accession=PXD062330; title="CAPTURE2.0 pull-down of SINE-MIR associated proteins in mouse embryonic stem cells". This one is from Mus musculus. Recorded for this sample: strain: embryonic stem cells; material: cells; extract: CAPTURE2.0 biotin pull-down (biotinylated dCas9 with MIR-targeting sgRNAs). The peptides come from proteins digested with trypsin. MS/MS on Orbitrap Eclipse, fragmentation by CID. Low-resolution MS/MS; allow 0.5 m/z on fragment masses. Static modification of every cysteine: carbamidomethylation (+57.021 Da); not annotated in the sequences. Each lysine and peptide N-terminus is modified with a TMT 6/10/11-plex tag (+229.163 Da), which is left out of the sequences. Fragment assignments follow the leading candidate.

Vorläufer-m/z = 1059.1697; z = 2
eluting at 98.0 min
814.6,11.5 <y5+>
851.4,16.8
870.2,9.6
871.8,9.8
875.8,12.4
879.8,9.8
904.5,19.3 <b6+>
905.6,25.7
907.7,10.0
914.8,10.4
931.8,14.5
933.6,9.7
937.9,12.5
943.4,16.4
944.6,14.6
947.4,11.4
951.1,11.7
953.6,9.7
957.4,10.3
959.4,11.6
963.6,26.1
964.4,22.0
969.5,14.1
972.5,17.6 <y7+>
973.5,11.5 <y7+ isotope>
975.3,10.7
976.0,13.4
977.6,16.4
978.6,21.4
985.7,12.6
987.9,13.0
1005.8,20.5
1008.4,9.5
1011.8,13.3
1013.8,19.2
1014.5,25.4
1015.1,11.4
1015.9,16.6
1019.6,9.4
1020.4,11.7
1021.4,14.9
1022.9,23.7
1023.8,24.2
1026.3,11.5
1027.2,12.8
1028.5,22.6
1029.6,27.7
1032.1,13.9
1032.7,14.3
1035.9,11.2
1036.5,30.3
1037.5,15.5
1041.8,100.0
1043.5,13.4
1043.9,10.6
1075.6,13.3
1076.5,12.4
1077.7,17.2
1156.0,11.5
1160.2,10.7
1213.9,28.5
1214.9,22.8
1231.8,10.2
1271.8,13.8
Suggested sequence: VLSLFDGIATGLLVLK (0.90)
Error: -1.4 ppm; Backbone bonds with an ion: 3 of 15; Protein: DNA (cytosine-5)-methyltransferase 3A (Dnmt3a, O88508); Location: 632-647; Taxon: Mus musculus; Measured neutral mass: 2116.325 Da; Residues the ladder does not order: V1-D6, G7-A9, T10-G11, L12-K16